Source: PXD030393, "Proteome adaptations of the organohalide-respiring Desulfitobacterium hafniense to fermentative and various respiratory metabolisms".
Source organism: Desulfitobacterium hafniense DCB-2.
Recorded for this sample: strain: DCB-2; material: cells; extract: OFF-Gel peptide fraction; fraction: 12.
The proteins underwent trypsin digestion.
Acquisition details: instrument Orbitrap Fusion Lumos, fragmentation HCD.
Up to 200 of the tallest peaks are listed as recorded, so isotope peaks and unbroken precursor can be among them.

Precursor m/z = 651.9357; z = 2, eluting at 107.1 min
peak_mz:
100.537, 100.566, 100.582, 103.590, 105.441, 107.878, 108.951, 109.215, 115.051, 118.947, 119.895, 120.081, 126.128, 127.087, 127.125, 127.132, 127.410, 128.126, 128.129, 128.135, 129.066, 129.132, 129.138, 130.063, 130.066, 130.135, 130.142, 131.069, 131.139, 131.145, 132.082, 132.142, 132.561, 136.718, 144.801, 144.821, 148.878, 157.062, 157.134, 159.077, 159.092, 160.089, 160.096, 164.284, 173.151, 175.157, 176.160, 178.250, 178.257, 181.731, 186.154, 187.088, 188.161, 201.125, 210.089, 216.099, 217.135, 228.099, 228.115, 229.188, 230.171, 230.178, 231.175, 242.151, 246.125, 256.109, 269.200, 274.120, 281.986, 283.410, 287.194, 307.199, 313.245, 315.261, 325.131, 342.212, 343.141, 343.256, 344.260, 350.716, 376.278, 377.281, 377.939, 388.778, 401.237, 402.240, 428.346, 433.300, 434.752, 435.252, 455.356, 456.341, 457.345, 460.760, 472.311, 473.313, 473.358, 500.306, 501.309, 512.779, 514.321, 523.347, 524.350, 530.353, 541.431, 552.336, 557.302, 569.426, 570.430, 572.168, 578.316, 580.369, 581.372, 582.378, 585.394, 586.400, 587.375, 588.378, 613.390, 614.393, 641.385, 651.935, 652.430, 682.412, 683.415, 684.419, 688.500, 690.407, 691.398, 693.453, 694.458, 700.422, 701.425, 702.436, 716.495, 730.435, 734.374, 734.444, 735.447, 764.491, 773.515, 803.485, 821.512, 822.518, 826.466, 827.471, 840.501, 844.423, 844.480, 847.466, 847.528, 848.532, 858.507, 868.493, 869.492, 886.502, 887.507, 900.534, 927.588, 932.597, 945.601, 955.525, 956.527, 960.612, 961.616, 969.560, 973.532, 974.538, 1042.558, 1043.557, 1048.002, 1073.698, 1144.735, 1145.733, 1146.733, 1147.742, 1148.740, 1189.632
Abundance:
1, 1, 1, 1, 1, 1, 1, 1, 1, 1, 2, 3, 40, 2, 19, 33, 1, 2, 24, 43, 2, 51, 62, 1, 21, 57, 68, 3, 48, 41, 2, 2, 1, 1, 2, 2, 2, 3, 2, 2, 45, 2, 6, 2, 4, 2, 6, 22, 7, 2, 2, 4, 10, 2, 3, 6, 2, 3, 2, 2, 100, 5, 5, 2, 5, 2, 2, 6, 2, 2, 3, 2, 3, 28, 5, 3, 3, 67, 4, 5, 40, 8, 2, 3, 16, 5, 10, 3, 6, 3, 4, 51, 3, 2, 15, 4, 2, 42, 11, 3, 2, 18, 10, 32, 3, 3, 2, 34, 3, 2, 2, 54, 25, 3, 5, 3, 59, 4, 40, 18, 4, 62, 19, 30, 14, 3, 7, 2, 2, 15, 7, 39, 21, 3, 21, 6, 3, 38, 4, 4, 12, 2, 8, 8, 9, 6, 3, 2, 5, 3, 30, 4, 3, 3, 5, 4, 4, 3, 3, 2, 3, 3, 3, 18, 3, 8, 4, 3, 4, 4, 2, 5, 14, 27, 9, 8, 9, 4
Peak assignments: 120.081 = imm. F | 126.128 = reporter | 127.125 = reporter | 127.132 = reporter | 128.126 = reporter | 128.129 = reporter | 128.135 = reporter | 129.132 = reporter | 129.138 = reporter | 130.135 = reporter | 130.142 = reporter | 131.139 = reporter | 131.145 = reporter | 132.142 = reporter 13C | 230.171 = cleaved tag | 231.175 = cleaved tag 13C | 315.261 = a1+ | 343.256 = b1+ | 344.260 = b1+ 13C | 376.278 = y1+ | 377.281 = y1+ 13C | 428.346 = a2+ | 433.300 = y2+ | 456.341 = b2+ | 457.345 = b2+ 13C | 530.353 = y3+ | 541.431 = a3+ | 569.426 = b3+ | 570.430 = b3+ 13C | 587.375 = y4+ | 588.378 = y4+ 13C | 651.935 = precursor++ | 688.500 = a4+ | 716.495 = b4+ | 734.444 = y5+ | 735.447 = y5+ 13C | 773.515 = b5+ | 847.528 = y6+ | 848.532 = y6+ 13C | 927.588 = b7+ | 960.612 = y7+ | 961.616 = y7+ 13C
Candidate: (+229.16)-LILFGPGK(+229.16)
Probability correct: 0.35
Next best: (+229.16)-LLIFGPGK(+229.16) 0.30; (+229.16)-LIIFGPGK(+229.16) 0.30
I/L variants: identical fragment masses.